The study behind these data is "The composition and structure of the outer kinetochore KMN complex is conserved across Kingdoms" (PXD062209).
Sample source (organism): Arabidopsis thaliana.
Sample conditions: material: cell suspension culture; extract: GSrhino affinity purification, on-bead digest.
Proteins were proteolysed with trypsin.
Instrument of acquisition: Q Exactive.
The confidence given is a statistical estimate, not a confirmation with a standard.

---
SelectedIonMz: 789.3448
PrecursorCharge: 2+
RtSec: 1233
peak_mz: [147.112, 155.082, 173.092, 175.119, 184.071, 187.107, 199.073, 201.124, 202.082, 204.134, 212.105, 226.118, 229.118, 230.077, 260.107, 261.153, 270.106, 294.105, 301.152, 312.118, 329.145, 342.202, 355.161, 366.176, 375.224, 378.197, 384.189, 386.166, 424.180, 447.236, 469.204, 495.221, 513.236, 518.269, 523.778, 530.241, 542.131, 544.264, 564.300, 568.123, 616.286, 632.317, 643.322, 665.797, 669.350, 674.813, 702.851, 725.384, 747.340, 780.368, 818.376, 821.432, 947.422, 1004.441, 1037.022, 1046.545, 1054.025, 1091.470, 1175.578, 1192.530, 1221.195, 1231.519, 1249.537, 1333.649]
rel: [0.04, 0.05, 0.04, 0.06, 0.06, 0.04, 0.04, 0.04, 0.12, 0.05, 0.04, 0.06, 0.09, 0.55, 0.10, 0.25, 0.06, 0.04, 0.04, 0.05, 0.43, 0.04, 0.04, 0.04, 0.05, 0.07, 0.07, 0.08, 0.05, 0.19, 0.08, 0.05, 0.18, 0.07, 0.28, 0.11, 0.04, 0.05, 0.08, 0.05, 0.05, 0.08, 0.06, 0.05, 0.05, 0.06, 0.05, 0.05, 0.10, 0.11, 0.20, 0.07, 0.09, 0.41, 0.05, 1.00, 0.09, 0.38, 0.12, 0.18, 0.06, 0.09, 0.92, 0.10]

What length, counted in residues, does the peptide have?
Its length is 16 residues.

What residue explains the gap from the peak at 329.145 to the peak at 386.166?
The peaks are 57.021 apart, matching glycine (G) with residue mass 57.021.

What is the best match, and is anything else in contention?
NDVGTSGEADNAWGGK
Reliability: 0.99

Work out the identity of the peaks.
147.11 [y1]; 204.13 [y2]; 261.15 [y3]; 447.24 [y4]; 518.27 [y5]; 632.32 [y6]; 747.34 [y7]; 818.38 [y8]; 947.42 [y9]; 1004.44 [y10]; 1091.47 [y11]; 1192.53 [y12]; 1249.54 [y13]; 674.81 [y14++]; 230.08 [b2]; 329.15 [b3]; 386.17 [b4]; 187.11 [y2-NH3]; 1231.52 [y13-H2O]; 665.80 [y14-H2O++]; 312.12 [b3-NH3]; 469.20 [b5-H2O]; 202.08 [a2]; 301.15 [a3]